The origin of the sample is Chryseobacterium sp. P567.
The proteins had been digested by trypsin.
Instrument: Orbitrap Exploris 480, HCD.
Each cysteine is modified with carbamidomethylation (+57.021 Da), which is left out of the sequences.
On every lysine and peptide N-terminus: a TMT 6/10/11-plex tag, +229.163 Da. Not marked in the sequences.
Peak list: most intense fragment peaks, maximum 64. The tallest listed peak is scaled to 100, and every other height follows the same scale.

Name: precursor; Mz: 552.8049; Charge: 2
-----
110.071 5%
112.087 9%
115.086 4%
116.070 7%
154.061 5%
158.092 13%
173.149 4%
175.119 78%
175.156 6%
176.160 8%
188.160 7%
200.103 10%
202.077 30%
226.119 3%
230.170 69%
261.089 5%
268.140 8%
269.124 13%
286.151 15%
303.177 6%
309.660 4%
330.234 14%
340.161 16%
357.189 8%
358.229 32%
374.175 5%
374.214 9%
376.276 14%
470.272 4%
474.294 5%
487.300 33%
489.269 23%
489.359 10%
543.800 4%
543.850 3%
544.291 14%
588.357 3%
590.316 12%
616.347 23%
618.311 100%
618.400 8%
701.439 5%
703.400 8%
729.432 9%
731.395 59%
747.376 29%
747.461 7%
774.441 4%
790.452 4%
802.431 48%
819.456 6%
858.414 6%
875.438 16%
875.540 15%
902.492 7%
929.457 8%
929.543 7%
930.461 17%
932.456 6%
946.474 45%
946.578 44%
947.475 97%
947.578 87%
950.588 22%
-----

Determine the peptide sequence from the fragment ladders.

The precursor is at m/z 552.8049, its charge is 2+, and its neutral mass is 1103.595 Da.

y ladder as read from the C-terminus, with water plus a proton (19.018) as the base:
y1 175.119: +156.101 = R
y2 303.177: +128.058 = Q
y3 374.214: +71.037 = A
y4 487.300: +113.086 = L/I
y6 747.376: +260.076 = a gap (could be E + M, in either order)
From the last y ion to the intact peptide (MH+): 357.23 = Q with the terminal +229.16

Reading the b ions from the N-terminus, with a proton (1.007) as the start:
b1 358.229: +357.222 = Q with the terminal +229.16
b2 489.269: +131.040 = M
b3 618.311: +129.042 = E
b4 731.395: +113.084 = L/I
b5 802.431: +71.036 = A
Last b ion to MH+ minus water: 284.16 = a gap (could be Q + R, in either order)

It matches QMEIAQR, which is 1103.596 Da by calculation. The ladders do not distinguish L from I.

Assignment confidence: confident, 99%
Annotation: b3 (618.31), y1 (175.12), tag ion (230.17), b4 (731.40), b5 (802.43), y4 (487.30), b1 (358.23), y6 (747.38), b2 (489.27), y2-NH3 (286.15), a1 (330.23), precursor-NH3++ (544.29), y1-NH3 (158.09), a3 (590.32), AQ internal (200.10), y3 (374.21), imm(R-NH3) (112.09), a4 (703.40), y3-NH3 (357.19), y2 (303.18), ME internal (261.09), MEI internal (374.18), precursor-H2O++ (543.80), a5 (774.44), y4-NH3 (470.27)